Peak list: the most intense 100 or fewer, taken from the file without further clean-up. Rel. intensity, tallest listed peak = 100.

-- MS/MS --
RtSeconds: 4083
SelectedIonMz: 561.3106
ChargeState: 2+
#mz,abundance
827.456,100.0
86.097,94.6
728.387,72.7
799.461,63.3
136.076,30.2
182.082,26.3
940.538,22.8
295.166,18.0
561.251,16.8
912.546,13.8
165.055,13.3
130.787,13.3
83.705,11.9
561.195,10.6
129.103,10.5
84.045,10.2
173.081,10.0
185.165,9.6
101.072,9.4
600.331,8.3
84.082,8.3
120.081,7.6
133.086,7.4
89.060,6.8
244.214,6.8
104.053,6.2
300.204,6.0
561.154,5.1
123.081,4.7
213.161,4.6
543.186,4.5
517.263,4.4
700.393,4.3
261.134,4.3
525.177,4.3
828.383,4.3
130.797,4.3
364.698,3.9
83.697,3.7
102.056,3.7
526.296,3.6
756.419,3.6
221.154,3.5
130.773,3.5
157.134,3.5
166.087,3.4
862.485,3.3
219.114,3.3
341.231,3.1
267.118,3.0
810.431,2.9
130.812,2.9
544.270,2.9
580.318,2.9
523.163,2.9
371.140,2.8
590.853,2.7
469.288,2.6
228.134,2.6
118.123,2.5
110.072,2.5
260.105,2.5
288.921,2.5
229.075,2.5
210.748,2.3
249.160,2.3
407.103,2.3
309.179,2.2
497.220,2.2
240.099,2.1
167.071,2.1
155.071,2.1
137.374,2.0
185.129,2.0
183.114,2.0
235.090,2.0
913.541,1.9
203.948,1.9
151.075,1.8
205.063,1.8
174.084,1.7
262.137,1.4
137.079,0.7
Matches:
1) ALRQMQVLY	0.99
Modified residues: none | Chemical formula: C50H84N14O13S | Mass error: +0.3 ppm | Cleavages seen: 7 of 8 | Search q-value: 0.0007 | Protein match: Signal transducer and activator of transcription 5A (STAT5A, P42229) | Taxon: Homo sapiens | Neutral mass: 1120.607 Da
Ions assigned: y1 (182.08), y2 (295.17), b2 (185.13), b3 (341.23), b4 (469.29), b5 (600.33), b6 (728.39), b6 2+ (364.70), b7 (827.46), b8 (940.54), b7-NH3 (810.43), a2 (157.13), a6 (700.39), a7 (799.46), a8 (912.55), internal-VL-CO (185.17), internal-VL (213.16), internal-QV (228.13), internal-QM (260.11), internal-RQMQ (544.27), imm(Q-NH3) (84.05), imm(L/I) (86.10), imm(Q) (101.07), imm(M) (104.05), imm(Y) (136.08), imm(Y) isotope (137.08), a8 isotope (913.54)

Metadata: organism=Homo sapiens. Measurement was carried out with no protease digestion. Data were collected on Q Exactive HF.